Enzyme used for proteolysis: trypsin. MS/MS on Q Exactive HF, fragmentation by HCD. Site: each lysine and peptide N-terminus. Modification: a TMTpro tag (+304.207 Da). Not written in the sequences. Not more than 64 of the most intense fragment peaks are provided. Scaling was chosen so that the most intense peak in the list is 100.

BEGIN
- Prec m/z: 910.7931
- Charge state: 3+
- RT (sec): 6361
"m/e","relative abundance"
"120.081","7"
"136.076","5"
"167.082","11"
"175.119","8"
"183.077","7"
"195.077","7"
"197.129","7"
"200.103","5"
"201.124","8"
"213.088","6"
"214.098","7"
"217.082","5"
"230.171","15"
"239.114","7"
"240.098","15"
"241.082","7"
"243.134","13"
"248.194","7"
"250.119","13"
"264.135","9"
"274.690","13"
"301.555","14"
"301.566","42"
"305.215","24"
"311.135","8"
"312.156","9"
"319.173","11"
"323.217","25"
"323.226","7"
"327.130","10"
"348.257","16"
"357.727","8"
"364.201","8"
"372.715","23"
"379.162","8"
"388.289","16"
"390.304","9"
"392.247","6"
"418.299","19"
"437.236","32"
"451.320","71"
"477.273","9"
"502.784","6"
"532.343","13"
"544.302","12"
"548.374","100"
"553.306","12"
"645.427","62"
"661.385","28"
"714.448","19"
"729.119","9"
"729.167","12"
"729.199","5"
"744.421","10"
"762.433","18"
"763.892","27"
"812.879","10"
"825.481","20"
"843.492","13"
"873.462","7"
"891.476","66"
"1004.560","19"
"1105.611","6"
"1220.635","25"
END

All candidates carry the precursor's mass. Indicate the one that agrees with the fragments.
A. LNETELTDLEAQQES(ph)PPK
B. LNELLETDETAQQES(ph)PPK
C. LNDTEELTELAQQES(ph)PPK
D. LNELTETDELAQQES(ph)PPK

Candidate A. Count of matched b and y ions: 13 for A, 8 for B, 8 for C and 11 for D.

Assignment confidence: 0.99
Matched peaks: y2 (548.374); y1 (451.320); b5 (891.476); y3 (645.427); b3 (661.385); b8 (1220.635); y3^2 (323.217); cleaved tag (305.215); y4-H3PO4 (714.448); b1 (418.299); b6 (1004.560); b4 (762.433); y2^2 (274.690); internal EL (243.134); b2 (532.343); y5-H3PO4 (843.492); b4-H2O (744.421); a1 (390.304); y4-H3PO4^2 (357.727); b5-H2O (873.462); b7 (1105.611); internal TD (217.082); internal AQ (200.103)